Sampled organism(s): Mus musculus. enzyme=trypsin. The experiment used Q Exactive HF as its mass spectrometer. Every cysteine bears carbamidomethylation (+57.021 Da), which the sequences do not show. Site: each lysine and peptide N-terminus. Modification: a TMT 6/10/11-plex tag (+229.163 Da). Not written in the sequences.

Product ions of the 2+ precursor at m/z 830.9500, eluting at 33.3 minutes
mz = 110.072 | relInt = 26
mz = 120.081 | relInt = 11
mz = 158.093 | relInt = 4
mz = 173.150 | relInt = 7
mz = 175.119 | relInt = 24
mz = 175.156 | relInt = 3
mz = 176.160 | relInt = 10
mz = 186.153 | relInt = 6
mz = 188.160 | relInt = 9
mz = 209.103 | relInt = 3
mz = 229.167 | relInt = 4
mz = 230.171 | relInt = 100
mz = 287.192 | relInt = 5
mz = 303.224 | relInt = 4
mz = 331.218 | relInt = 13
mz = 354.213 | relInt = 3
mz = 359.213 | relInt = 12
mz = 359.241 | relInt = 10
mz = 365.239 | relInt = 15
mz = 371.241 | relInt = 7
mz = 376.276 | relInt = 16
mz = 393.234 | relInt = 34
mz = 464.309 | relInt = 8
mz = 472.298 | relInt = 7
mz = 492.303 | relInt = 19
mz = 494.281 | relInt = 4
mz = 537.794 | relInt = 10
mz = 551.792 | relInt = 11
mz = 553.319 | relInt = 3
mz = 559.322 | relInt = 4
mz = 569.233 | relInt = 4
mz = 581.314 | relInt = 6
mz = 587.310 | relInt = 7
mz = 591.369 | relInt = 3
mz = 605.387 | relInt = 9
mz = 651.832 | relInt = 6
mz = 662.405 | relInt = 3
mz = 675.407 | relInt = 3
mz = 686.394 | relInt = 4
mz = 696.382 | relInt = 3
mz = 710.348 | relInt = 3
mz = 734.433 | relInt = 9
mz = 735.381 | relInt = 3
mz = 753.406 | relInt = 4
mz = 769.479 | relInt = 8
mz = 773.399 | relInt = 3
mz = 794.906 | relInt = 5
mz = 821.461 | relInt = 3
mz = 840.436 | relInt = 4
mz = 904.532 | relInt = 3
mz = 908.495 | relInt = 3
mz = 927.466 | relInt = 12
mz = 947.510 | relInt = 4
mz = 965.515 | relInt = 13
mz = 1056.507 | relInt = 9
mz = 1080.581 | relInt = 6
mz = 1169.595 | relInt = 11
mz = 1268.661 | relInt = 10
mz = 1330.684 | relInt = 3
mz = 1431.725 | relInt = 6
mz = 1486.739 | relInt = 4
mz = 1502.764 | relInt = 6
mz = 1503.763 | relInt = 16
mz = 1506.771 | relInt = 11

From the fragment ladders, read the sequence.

For the precursor at m/z 830.9500 in charge state 2+, the neutral mass is 1659.885 Da.

y-ion series, C-terminus onward, starting at 19.018 (water plus a proton):
y1 175.119: +156.101 = R
y3 359.241: +184.122 = a gap that could be A + L/I
y5 559.322: +200.081 = a gap that could be A + E
y6 696.382: +137.060 = H
y7 753.406: +57.024 = G
y8 840.436: +87.030 = S
y9 927.466: +87.030 = S
y10 1056.507: +129.041 = E
y11 1169.595: +113.088 = L/I
y12 1268.661: +99.066 = V
Whole peptide (MH+) minus the last y ion: 392.23 = Y with the terminal +229.16

b ions: N-terminus first, starting mass one proton (1.007):
b1 393.234: +392.227 = Y with the terminal +229.16
b2 492.303: +99.069 = V
b3 605.387: +113.084 = L/I
b4 734.433: +129.046 = E
b5 821.461: +87.028 = S
b6 908.495: +87.034 = S
b7 965.515: +57.020 = G

Partial sequence: YVLESSGH[200.081 Da][184.122 Da]R. Each L may be isoleucine.

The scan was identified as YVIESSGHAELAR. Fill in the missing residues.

200.081 = AE (calculated 200.080)
184.122 = LA (calculated 184.121)
The whole peptide comes to 1659.878 Da, against 1659.885 measured.

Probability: 99%
Labelled peaks: y1 175.119; y3 359.241; y5 559.322; y6 696.382; y7 753.406; y8 840.436; y9 927.466; y10 1056.507; y11 1169.595; y12 1268.661; b1 393.234; b2 492.303; b3 605.387; b4 734.433; b5 821.461; b6 908.495; b7 965.515; b8^2+ 551.792; b9^2+ 587.310; b10^2+ 651.832; y1-NH3 158.093; b7-H2O 947.510; a1 365.239; a2 464.309; int HA 209.103; imm. H 110.072; cleaved tag 230.171